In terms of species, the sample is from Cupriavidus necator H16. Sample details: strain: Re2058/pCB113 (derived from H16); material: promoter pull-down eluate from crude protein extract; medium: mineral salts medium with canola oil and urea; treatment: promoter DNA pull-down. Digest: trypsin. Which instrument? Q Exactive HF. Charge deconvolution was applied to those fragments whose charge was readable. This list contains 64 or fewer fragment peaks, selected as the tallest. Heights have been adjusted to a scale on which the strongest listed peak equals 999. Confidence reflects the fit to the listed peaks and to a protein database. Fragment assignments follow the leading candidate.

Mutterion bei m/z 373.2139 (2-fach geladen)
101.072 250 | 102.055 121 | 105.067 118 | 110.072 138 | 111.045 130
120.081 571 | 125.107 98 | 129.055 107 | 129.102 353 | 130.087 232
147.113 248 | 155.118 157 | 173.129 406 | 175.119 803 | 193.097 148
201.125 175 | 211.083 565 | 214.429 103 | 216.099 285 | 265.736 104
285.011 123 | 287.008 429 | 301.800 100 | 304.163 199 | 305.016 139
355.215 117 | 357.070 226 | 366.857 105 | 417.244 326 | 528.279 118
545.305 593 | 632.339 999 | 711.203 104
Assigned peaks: 175.119 = y1 | 304.163 = y2 | 417.244 = y3 | 545.305 = y5 | 201.125 = b2 | 528.279 = y5-NH3 | 173.129 = a2 | 102.055 = imm(E)
Candidate: TVAGLER
Confidence: 75%
Other possibilities: other (25%)